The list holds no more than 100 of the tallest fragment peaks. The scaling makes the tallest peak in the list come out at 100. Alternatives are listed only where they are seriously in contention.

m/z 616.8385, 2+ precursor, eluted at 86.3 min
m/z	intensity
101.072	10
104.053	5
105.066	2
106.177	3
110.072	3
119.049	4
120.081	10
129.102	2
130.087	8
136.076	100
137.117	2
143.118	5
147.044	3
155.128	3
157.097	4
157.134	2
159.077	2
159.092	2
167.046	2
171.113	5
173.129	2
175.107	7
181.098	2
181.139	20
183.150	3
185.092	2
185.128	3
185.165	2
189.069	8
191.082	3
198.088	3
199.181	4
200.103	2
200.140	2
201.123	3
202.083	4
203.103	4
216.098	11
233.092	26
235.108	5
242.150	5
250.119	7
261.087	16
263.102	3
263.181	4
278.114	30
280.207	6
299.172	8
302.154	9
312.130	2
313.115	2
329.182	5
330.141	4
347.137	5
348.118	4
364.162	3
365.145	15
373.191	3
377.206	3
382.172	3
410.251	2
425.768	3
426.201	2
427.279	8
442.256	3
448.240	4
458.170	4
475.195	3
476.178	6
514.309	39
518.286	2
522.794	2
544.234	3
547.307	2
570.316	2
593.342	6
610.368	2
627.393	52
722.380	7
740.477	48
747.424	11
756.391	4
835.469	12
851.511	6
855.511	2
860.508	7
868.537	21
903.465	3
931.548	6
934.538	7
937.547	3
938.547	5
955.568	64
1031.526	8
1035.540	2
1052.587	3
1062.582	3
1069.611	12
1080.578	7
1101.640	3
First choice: YNSQLLSFVR[Label:13C(6)] 99%
Elemental formula: C50[13C]6H87N15O16
Monoisotopic mass: 1231.6657 Da
Share of listed intensity explained: 66%
Species: Homo sapiens
Labelled peaks:
101.072 Q immonium
120.081 F immonium
136.076 Y immonium
173.129 int LS-CO
181.139 y1
198.088 int SQ-H2O
201.123 int LS
202.083 int NS
216.098 int SQ
235.108 int SF
242.150 int QL
250.119 a2
261.087 b2-NH3
263.181 y2-NH3
278.114 b2
280.207 y2
312.130 int NSQ-H2O
329.182 int SQL
330.141 int NSQ
347.137 b3-H2O
348.118 b3-NH3
365.145 b3
410.251 y3-NH3
425.768 y7-H2O^2
427.279 y3
475.195 b4-H2O
476.178 b4-NH3
514.309 y4
610.368 y5-NH3
627.393 y5
740.477 y6
851.511 y7-NH3
868.537 y7
938.547 y8-NH3
955.568 y8
1052.587 y9-NH3
1069.611 y9

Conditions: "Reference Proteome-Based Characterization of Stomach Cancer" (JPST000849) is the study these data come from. The sample comes from Homo sapiens. Conditions of this sample: strain: SNU-1; material: cells; health: stomach cancer; fraction: fraction 7. Peptides were generated by digestion with trypsin. MS2 spectra: HCD, acquired on Q Exactive.